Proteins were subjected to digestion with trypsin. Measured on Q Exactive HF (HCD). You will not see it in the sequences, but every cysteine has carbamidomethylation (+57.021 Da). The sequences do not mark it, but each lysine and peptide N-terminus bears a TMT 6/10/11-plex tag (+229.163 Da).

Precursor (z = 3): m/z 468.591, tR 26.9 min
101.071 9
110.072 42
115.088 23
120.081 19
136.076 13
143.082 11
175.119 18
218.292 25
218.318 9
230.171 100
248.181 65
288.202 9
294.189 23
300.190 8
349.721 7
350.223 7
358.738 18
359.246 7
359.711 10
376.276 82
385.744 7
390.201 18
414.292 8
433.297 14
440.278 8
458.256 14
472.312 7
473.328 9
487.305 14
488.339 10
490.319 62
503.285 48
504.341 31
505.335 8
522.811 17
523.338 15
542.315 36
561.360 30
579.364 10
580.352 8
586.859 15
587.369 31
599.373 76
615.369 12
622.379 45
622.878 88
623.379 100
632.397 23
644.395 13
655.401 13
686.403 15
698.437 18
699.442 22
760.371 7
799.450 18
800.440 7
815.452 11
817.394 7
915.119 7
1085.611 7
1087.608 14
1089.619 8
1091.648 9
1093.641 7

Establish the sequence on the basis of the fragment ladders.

From precursor m/z 468.591 and charge 3+, the neutral mass comes to 1402.751 Da.

The y series goes from the C-terminus, and its starting value is water plus a proton (19.018):
y1 376.276: +357.258 = K(+229.16)
y2 433.297: +57.021 = G
y3 490.319: +57.022 = G
y4 587.369: +97.050 = P
y5 644.395: +57.026 = G
Step from the last y ion to MH+: 759.36 = a gap of unknown composition

Series: b; read from: N-terminus; start: a proton (1.007):
b1 390.201: +389.194 = C(+57.02) with the terminal +229.16
b2 503.285: +113.084 = L/I
b4 760.371: +257.086 = tentatively C(+57.02) + P, or E + Q, order unknown
b5 817.394: +57.023 = G

So far the sequence reads CL<257.086>GPGGK, with masses in place of the unread parts. Any L could be I.

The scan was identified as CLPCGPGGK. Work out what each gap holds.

257.086 = PC[+57.0215] (calculated 257.083)
Calculated mass 1402.747 Da; observed 1402.751 Da.

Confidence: 99%
Peaks accounted for: 230.17 (tag ion), 294.19 (y4(2+)), 359.25 (y1-NH3), 376.28 (y1), 390.20 (b1), 433.30 (y2), 472.31 (y3-H2O), 490.32 (y3), 503.29 (b2), 587.37 (y4), 644.40 (y5), 760.37 (b4), 817.39 (b5)
Another precursor seems to contribute: IAGQVAAANK, 3+, precursor 467.63. Ions: 414.29 (b2), 561.36 (y3), 599.37 (b4), 632.40 (y4), 698.44 (b5)